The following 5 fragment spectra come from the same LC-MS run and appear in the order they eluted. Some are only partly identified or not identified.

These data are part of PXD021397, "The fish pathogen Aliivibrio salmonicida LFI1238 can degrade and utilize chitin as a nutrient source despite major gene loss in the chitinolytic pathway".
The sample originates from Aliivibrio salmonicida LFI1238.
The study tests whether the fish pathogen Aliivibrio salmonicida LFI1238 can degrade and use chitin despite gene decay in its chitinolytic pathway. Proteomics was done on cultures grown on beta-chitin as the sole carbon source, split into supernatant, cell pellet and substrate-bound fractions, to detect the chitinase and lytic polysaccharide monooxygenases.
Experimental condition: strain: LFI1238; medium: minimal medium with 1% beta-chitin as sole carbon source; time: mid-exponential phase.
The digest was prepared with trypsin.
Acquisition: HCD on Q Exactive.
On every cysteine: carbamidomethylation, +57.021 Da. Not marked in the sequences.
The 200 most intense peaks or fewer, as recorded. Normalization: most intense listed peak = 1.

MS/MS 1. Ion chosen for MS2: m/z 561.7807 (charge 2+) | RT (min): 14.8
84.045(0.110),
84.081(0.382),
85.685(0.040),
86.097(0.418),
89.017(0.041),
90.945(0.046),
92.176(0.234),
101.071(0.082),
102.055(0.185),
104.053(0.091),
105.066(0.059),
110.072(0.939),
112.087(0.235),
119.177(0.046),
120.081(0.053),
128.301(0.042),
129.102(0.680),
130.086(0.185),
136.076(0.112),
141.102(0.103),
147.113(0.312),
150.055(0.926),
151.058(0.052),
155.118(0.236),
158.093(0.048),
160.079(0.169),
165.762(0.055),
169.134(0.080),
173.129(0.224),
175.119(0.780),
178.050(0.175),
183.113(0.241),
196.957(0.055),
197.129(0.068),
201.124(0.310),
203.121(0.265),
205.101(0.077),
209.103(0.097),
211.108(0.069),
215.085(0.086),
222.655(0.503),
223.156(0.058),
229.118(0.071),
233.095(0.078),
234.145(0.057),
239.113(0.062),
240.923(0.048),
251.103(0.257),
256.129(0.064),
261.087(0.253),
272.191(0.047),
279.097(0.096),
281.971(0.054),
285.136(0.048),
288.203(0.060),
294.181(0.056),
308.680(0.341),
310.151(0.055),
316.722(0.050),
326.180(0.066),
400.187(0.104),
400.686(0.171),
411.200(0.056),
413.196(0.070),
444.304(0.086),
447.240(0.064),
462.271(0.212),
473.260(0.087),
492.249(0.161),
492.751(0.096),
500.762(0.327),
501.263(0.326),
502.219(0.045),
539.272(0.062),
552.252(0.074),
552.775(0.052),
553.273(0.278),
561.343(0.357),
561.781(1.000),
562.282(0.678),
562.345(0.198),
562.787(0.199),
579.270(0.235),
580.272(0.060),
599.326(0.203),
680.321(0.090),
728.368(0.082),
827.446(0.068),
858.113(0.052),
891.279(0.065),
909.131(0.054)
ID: no confident match

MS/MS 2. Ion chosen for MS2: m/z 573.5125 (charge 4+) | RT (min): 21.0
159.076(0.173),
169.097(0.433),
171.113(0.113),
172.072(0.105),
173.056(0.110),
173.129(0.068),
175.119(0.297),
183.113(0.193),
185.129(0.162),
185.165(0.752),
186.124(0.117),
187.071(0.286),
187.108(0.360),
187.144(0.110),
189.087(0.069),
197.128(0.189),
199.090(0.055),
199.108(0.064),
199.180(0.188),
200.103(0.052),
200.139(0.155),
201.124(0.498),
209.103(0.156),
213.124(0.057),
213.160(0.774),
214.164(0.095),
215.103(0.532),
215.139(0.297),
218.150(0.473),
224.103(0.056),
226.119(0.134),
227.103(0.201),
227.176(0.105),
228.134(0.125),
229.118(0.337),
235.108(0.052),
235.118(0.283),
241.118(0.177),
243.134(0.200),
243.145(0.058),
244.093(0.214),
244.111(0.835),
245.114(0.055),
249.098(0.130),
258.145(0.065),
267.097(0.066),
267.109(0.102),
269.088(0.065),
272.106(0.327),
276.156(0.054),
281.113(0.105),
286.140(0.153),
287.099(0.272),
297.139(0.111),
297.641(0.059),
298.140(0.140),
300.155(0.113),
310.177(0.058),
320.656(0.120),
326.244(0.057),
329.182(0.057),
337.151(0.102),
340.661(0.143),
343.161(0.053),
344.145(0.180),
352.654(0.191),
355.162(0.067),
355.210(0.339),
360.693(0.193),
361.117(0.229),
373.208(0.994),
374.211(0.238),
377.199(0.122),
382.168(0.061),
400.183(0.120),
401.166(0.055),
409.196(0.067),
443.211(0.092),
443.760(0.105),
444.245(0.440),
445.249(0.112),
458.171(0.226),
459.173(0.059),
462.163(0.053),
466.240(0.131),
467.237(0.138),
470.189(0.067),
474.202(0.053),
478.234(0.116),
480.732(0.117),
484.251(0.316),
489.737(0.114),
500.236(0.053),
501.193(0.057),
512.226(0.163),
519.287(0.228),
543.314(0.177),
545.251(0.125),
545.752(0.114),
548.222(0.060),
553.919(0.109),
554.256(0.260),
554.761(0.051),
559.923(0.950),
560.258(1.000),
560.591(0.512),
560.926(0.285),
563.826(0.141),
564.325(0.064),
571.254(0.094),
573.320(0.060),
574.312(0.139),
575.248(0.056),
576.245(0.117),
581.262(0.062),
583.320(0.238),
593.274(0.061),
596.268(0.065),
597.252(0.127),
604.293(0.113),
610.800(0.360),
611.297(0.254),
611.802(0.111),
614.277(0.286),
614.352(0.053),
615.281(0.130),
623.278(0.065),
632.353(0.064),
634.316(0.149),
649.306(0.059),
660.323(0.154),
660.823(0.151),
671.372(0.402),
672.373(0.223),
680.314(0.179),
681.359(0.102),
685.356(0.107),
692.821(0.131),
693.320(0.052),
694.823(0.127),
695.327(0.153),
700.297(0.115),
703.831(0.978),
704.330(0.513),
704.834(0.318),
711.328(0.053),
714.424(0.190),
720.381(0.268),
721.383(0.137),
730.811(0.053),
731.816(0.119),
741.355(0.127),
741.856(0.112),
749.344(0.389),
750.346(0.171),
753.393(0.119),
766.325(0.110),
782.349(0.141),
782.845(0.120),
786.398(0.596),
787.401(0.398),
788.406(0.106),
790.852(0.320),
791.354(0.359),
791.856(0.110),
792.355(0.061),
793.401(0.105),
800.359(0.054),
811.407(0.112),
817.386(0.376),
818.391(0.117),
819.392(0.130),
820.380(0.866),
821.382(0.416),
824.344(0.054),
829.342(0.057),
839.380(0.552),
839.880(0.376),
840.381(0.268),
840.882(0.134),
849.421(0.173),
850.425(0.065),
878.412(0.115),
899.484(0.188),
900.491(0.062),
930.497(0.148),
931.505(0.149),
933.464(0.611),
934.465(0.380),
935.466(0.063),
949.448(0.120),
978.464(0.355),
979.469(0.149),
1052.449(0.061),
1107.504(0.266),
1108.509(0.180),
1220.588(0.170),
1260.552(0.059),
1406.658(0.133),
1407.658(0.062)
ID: no peptide assigned
Part of the spectrum fits: NKDM[Oxidation]AQLLDGAVAPEK (3+), giving b2 243.145, y2 276.156, y3 373.208, y4 444.245, y5 543.314, b5 576.245, y6 614.352, y7 671.372, y8 786.398, b7 817.386, y9 899.484

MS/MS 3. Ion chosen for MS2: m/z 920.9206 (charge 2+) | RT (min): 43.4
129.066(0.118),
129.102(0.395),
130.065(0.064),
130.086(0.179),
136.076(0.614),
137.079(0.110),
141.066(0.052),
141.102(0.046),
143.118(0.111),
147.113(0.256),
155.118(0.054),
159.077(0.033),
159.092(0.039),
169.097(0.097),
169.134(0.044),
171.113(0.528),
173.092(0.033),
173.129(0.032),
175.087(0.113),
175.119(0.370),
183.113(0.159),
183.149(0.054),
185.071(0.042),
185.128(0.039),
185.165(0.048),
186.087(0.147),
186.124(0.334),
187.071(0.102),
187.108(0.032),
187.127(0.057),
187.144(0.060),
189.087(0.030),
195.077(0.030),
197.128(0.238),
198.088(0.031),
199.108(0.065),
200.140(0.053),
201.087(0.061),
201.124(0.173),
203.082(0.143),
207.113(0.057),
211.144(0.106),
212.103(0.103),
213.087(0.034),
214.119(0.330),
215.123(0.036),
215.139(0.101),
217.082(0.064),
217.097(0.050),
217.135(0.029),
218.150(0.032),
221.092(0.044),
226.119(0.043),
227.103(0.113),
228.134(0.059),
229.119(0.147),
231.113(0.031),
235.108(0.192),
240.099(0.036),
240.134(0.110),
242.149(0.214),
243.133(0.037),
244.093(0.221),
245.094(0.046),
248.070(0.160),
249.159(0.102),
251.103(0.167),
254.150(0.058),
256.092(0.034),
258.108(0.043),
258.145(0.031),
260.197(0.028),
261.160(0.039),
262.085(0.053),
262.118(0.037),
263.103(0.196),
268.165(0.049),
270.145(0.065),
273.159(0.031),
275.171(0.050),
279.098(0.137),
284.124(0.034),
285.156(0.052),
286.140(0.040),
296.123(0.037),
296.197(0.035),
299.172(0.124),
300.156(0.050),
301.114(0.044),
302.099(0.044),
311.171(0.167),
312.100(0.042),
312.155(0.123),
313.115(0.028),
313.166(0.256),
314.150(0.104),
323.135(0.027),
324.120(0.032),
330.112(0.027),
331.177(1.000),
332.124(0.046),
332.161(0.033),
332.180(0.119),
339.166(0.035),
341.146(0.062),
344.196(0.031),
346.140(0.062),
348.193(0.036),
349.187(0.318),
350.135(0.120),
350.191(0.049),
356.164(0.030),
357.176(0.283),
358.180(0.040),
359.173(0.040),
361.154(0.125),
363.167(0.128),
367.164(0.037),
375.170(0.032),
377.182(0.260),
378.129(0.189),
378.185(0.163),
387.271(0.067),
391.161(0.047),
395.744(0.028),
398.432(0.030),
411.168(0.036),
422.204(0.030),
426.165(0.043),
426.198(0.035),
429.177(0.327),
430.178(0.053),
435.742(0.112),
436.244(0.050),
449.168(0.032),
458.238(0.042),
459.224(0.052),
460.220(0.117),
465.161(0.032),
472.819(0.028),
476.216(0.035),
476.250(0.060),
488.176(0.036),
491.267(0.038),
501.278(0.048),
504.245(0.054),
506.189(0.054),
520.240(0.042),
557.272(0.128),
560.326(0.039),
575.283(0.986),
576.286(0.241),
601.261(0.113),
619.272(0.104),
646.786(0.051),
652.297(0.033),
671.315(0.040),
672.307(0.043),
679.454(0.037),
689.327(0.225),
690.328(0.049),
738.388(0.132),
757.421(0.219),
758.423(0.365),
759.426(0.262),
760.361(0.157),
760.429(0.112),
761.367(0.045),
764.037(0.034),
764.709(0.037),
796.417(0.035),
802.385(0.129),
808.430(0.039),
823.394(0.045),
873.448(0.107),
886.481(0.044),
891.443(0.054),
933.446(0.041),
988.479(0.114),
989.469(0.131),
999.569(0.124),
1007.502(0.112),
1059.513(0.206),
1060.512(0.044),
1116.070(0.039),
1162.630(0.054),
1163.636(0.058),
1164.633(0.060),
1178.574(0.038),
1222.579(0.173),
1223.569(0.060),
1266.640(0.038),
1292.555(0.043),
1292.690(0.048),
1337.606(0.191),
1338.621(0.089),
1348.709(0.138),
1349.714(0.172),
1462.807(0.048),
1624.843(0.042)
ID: not identified

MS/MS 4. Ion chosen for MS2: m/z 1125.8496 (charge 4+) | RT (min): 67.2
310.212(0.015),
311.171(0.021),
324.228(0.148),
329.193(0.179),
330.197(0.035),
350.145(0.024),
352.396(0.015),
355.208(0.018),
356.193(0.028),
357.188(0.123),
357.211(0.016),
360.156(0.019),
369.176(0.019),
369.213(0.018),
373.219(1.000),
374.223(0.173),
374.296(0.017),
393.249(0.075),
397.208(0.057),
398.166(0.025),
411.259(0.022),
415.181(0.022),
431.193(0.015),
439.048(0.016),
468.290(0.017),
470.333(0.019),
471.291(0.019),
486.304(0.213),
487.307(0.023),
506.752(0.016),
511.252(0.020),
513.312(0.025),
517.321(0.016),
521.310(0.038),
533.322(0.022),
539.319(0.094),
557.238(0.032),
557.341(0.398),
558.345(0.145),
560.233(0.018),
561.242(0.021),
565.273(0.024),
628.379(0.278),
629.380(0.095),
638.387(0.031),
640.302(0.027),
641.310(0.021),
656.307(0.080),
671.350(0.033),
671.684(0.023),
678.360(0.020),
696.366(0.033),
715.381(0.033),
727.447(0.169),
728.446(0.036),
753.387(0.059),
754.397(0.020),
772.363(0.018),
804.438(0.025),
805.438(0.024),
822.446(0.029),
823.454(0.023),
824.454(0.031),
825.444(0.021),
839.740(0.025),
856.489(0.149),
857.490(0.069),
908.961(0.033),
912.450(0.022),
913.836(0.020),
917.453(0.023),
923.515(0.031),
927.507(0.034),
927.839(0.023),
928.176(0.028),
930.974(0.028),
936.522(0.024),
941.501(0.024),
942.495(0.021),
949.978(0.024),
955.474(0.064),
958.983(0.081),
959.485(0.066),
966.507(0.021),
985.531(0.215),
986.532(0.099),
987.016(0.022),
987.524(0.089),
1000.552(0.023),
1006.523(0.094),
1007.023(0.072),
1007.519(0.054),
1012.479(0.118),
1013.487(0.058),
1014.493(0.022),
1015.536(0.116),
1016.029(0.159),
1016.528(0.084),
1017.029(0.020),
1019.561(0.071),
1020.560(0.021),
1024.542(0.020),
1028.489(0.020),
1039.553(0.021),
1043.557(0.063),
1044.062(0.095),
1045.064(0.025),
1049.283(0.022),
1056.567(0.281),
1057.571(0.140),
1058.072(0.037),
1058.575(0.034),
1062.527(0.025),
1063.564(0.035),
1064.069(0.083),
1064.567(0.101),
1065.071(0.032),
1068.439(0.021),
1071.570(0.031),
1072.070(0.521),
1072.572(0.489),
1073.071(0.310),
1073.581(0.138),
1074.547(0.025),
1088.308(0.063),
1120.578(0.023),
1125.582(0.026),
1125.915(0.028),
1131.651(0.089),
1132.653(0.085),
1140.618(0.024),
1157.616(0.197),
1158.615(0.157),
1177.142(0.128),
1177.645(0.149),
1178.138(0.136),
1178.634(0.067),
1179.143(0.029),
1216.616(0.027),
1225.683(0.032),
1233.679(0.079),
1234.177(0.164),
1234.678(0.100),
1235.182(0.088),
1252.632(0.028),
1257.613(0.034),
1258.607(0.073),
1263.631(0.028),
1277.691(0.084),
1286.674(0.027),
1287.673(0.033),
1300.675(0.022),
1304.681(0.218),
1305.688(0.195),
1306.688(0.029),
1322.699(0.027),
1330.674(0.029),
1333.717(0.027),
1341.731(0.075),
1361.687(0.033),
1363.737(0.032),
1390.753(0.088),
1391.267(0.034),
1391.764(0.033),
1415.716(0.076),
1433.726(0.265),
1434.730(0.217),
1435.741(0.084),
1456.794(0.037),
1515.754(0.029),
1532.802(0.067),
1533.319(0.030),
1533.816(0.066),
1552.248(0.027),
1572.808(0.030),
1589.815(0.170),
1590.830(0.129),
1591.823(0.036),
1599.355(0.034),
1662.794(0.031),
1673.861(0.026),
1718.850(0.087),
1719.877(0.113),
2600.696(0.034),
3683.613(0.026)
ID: no peptide assigned

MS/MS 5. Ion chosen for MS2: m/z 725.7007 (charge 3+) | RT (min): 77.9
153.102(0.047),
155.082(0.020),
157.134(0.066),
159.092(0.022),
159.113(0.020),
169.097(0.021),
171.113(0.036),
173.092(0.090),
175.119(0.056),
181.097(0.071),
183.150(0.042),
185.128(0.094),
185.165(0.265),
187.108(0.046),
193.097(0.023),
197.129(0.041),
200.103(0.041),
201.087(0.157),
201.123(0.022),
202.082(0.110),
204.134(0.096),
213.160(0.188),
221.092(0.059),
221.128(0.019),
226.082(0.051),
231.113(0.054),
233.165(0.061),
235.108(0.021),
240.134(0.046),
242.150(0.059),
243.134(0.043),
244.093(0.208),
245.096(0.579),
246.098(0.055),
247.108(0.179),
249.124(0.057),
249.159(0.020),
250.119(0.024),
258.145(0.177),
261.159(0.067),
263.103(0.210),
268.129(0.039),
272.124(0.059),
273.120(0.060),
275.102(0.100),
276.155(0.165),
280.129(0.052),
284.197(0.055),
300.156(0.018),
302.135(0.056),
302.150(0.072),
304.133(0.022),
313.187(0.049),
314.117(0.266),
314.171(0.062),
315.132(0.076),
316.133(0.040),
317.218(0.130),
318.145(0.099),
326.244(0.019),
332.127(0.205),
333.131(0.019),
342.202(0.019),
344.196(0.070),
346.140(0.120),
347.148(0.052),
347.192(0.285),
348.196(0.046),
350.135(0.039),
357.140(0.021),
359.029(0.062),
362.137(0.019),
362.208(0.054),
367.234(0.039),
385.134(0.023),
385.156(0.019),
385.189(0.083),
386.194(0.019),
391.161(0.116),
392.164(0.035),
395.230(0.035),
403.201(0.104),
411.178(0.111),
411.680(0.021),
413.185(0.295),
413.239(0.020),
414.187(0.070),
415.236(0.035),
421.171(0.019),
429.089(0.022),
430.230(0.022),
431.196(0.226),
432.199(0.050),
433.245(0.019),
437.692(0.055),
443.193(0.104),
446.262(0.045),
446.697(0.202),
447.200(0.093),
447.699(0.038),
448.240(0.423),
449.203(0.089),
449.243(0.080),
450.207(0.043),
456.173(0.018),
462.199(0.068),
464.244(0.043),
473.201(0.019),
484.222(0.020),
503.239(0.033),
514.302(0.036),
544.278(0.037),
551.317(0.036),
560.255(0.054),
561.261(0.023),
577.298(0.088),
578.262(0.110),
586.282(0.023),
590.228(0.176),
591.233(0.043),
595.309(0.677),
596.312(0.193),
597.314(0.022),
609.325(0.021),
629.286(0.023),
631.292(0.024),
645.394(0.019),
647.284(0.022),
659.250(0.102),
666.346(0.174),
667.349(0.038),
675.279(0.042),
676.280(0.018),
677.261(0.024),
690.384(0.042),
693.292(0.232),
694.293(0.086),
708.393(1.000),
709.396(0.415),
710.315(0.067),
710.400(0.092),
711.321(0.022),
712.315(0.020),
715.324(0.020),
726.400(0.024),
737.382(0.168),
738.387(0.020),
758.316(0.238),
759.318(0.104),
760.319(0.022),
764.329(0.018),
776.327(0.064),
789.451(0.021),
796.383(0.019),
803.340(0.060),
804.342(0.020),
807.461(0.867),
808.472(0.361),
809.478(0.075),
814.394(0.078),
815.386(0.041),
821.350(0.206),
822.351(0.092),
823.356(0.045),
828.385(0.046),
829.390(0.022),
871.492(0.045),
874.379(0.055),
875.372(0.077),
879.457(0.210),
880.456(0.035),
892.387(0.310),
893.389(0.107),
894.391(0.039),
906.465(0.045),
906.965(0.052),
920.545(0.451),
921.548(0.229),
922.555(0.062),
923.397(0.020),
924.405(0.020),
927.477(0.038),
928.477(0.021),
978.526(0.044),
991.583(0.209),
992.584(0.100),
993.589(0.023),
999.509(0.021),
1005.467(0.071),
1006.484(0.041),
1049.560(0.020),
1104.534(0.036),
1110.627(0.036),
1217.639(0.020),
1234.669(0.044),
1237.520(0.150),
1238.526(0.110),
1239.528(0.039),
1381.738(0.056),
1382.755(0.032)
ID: QYAPM[Oxidation]SVFDQALVIFTAEK via the M+1 peak, probability 90%
Mods: oxidation on M5; Explained intensity: 49%; Bond coverage: 11 of 18
Fragment matches: y2-18 258.145, b2-17 275.102, y2 276.155, int ALV 284.197, int TAE 302.135, int QAL 313.187, int PM[Oxidation]S-18 314.117, int DQA 315.132, int APM[Oxidation] 316.133, int LVI 326.244, int PM[Oxidation]S 332.127, int PM[Oxidation]S iso1 333.131, int IFT-18 344.196, b3-17 346.140, y3 347.192, y3 iso1 348.196, int IFT 362.208, int FDQ 391.161, int FDQ iso1 392.164, y7-18(2+) 395.230, y4-18 430.230, int PM[Oxidation]SV 431.196, int PM[Oxidation]SV iso1 432.199, int IFTA 433.245, b4-17 443.193, y4 448.240, int SVFD 449.203, y4 iso1 449.243, int SVFD iso1 450.207, int FDQA 462.199, y10-18(2+) 551.317, y5-18 577.298, int PM[Oxidation]SVF 578.262, b5-17 590.228, b5-17 iso1 591.233, y5 595.309, y5 iso1 596.312, y5 iso2 597.314, y11-17(2+) 609.325, b6-17 677.261, y6-18 690.384, int PM[Oxidation]SVFD 693.292, int PM[Oxidation]SVFD iso1 694.293, y6 708.393, y6 iso1 709.396, y6 iso2 710.400, b7-17 776.327, y7-18 789.451, y7 807.461, y16(2+) 906.465, y16(2+) iso1 906.965, y8 920.545, y8 iso1 921.548, y8 iso2 922.555, b8-17 923.397, b8-17 iso1 924.405, y9 991.583, y9 iso1 992.584, y9 iso2 993.589, y11-17 1217.639, y11 1234.669, b11-17 1237.520, b11-17 iso1 1238.526, b11-17 iso2 1239.528, y12 1381.738
Another precursor seems to contribute: SNAEALEVIAEAVAAAGYELGK (3+), giving b2 202.082, y2 204.134, b3 273.120, y3 317.218, y4 446.262, b5 473.201, b6 586.282, y6 666.346, b7 715.324, y7 737.382, b8 814.394, y9 879.457, b9 927.477, y10 978.526, y11 1049.560